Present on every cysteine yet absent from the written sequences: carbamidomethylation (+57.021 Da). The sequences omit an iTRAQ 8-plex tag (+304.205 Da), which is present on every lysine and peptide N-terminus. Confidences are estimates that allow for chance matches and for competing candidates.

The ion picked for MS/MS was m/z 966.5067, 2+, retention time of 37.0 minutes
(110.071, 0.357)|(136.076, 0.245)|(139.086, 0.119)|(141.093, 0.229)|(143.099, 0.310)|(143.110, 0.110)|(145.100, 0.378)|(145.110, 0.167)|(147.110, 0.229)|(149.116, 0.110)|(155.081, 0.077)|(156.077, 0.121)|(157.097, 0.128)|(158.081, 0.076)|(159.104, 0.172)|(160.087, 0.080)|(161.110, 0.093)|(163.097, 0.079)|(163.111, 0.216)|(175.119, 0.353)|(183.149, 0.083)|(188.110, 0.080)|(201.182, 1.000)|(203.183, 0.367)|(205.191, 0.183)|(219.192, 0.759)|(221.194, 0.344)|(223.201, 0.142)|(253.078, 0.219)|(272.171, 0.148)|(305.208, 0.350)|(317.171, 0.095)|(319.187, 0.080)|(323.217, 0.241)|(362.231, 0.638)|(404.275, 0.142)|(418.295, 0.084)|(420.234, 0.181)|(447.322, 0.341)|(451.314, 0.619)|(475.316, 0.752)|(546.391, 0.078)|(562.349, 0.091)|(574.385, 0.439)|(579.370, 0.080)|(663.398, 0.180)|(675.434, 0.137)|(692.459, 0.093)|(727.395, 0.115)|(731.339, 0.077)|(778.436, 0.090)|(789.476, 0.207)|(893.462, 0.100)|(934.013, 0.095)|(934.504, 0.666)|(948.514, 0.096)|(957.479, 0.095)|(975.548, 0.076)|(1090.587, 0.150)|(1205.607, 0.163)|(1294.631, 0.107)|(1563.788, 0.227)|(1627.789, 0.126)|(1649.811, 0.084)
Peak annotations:
y1 +K: 451.314
y3 +M(ox)E: 727.395
b1 +G: 362.231
b2 +I: 475.316
b3 +V: 574.385
b4 +T: 675.434
b5 +N: 789.476
b6 +W: 975.548
b7 +D: 1090.587
b8 +D: 1205.607
y2-H2O: 562.349
y3-CH4SO: 663.398
a2: 447.322
a3: 546.391
prec-CH4SO++: 934.504
Proposed sequence: GIVTNWDDM(ox)EK
Posterior probability: 0.99
Formula: C70[13C]14H134N20[15N]2O27S
Error: +3.5 ppm
Cleavages seen: 9 of 10
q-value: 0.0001
Specificity: one end was not made by the enzyme
Order not shown by the fragments: M9-E10

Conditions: Sample origin: Penaeus vannamei. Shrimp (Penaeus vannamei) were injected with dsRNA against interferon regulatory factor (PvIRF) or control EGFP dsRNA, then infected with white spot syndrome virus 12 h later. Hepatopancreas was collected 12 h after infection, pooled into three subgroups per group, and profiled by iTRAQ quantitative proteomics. Experimental condition: material: hepatopancreas; treatment: white spot syndrome virus infection; time: 12 h post infection. The protease used was trypsin. Acquisition was done on Q Exactive HF.